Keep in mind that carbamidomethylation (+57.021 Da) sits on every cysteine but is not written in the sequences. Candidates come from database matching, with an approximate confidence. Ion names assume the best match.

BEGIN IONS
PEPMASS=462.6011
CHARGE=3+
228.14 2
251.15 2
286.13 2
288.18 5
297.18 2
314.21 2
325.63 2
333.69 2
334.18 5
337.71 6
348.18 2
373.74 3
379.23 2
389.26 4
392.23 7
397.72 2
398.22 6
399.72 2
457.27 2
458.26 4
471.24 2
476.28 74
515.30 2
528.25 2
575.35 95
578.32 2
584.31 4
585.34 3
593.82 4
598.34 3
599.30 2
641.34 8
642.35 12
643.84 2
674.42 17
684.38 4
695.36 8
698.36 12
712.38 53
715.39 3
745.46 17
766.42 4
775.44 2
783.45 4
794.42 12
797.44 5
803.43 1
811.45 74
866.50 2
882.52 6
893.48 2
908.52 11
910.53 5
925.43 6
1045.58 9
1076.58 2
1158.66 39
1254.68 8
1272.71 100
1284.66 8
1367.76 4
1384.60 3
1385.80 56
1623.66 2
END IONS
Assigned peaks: [(1272.71, "y10"), (575.35, "y4"), (476.28, "y3"), (811.45, "b7"), (1385.80, "p"), (712.38, "b6"), (1158.66, "y9"), (745.46, "y6"), (674.42, "y5"), (794.42, "b7-NH3"), (908.52, "y7"), (1045.58, "y8"), (695.36, "b6-NH3"), (641.34, "b5"), (337.71, "y5++"), (288.18, "y4++"), (684.38, "a6"), (783.45, "a7"), (397.72, "b7-NH3++"), (348.18, "b6-NH3++"), (228.14, "b2"), (471.24, "int HYAV"), (893.48, "b8-NH3")]
Putative peptide: LNLHYAVVSK(hib)R
Confidence: fairly high
Monoisotopic mass: 1384.7827 Da | Source protein: Glutamine--tRNA ligase (Qars1, Q8BML9) | Protein positions: 487-497 | Taxon: Mus musculus | Residues whose order the peaks leave open: S9-R11

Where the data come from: Taxon: Mus musculus. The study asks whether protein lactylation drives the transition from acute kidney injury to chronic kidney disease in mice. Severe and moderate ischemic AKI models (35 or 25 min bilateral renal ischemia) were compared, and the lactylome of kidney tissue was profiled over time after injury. Experimental condition: material: kidney. Enzyme: trypsin. The measurements were made on timsTOF Pro. Where isotope peaks gave a fragment's charge, it was converted to its singly charged m/z.